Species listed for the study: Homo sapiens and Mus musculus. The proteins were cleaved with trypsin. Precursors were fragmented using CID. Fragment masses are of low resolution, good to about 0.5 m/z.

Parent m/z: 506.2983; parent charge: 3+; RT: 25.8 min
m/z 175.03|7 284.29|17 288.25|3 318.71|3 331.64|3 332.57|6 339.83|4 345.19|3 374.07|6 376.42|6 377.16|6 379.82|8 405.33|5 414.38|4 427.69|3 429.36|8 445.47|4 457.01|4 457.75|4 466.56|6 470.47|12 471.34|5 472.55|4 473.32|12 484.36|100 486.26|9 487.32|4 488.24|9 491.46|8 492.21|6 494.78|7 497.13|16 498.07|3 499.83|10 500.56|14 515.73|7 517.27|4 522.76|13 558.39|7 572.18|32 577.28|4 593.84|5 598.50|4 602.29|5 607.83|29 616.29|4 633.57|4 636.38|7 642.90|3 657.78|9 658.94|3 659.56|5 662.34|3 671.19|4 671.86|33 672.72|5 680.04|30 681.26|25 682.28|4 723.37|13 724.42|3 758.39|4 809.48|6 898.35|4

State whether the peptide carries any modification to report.
Yes, it carries a TMT 6/10/11-plex tag on the N-terminus.

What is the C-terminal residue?
R = arginine.

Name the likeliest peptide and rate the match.
[TMT6plex]-TRPPLSYVAQR
Posterior probability: 99%

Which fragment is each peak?
175.03 -> y1, 318.71 -> y5²⁺, 473.32 -> y4, 500.56 -> precursor-H2O³⁺, 522.76 -> b7²⁺, 572.18 -> b8²⁺, 593.84 -> y10²⁺, 607.83 -> b9²⁺, 636.38 -> y5, 671.86 -> b10²⁺, 723.37 -> y6, 724.42 -> y6 isotope

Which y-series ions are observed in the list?
y1, y4, y5, y6 and y10.